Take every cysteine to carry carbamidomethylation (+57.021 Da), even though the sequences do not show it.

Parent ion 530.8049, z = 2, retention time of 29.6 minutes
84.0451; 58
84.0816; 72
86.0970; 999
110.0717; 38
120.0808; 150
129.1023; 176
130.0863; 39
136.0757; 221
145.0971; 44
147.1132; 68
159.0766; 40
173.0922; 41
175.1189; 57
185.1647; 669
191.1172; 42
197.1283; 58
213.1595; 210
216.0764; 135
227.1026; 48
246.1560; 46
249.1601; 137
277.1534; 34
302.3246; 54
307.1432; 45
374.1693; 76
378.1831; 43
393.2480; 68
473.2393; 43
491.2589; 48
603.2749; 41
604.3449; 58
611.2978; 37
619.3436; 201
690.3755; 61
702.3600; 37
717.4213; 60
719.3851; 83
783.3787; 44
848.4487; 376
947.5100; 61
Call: IVSAAPEFVK
Certainty: 99%
Could also be: n/a
Modified residues: none
Molecular formula: C50H81N11O14
Monoisotopic mass: 1059.5964 Da
Error: -1.1 ppm
Explained intensity: 71%
Bond coverage: 6 of 9
Precursor neutral mass: 1059.595 Da
Stretches of unproven order: S3-A4, P6-E7, F8-V9
Annotated peaks:
147.1132  y1
393.2480  y3
619.3436  y5
690.3755  y6
848.4487  y8
947.5100  y9
213.1595  b2
129.1023  y1-H2O
130.0863  y1-NH3
185.1647  a2
159.0766  internal-SA
227.1026  internal-PE
374.1693  internal-PEF
473.2393  internal-PEFV
84.0451  imm. E-H2O
84.0816  imm. K-NH3
86.0970  imm. L/I
120.0808  imm. F

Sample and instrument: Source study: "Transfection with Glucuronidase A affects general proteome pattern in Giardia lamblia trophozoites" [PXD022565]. Organism: Giardia duodenalis assemblage B. Experimental condition: strain: WBC6; material: trophozoites; genotype: wild type (untransfected); medium: modified TYI-S-33. The proteins were cleaved with trypsin. Precursors were fragmented using HCD; instrument: Q Exactive HF.